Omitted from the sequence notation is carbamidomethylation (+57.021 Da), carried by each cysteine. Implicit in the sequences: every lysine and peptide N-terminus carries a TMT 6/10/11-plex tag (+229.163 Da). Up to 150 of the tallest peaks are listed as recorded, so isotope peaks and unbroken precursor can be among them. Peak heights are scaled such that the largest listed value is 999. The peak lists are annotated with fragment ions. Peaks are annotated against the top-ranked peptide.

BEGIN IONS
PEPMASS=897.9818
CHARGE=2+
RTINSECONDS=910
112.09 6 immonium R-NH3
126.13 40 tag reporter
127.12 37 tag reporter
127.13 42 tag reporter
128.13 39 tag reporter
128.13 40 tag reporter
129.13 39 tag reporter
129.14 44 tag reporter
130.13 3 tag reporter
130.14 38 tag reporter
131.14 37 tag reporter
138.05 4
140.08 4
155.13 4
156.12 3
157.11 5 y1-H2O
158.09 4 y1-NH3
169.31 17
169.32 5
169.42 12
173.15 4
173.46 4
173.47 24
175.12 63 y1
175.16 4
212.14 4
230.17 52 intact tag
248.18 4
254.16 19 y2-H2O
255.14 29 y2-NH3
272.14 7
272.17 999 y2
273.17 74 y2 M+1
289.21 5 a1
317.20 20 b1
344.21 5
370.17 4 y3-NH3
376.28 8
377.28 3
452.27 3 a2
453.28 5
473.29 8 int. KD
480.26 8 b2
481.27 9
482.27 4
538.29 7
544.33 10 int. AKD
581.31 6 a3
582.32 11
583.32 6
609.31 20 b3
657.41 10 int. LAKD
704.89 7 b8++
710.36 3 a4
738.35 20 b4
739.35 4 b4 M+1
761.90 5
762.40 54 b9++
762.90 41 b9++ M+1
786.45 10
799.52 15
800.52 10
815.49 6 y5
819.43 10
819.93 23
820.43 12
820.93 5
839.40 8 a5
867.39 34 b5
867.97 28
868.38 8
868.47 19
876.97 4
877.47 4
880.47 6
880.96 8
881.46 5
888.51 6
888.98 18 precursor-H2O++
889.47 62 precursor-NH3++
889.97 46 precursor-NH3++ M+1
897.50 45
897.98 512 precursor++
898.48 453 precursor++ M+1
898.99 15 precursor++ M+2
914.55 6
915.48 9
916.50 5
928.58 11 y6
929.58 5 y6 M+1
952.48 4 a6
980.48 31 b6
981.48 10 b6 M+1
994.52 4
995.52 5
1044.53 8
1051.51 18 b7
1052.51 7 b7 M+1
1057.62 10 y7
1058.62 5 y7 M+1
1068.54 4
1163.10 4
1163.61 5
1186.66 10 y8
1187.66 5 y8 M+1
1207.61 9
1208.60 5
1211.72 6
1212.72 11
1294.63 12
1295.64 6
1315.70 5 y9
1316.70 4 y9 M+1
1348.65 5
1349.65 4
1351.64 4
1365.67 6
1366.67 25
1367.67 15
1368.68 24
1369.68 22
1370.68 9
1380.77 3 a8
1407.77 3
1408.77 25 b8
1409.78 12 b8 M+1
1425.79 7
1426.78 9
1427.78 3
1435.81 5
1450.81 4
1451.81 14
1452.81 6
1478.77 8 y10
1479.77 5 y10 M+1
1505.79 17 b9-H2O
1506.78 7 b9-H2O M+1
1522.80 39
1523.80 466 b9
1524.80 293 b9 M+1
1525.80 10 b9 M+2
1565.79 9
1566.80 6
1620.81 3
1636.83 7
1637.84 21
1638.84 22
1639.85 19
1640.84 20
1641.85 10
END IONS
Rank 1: SYEEELAKDPR
How sure: almost certain, 99%
Mods: only the fixed ones; Elemental formula: C73[13C]8H129N17[15N]2O26; Monoisotopic mass: 1793.9565 Da; Error: -4.2 ppm; Backbone bonds with an ion: 10 of 10; Stretches of unproven order: none

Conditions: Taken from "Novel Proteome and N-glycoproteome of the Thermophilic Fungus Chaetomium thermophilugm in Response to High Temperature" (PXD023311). Taxonomy: Thermochaetoides thermophila. Sample details: strain: CGMCC 3.17990; material: mycelium; medium: CCM medium; time: 3 days growth; temperature: 30, 50 and 55 °C mixed in one TMT set; fraction: 4. The protein sample was treated with trypsin for digestion. Fragment spectra were generated by HCD and measured on Q Exactive Plus.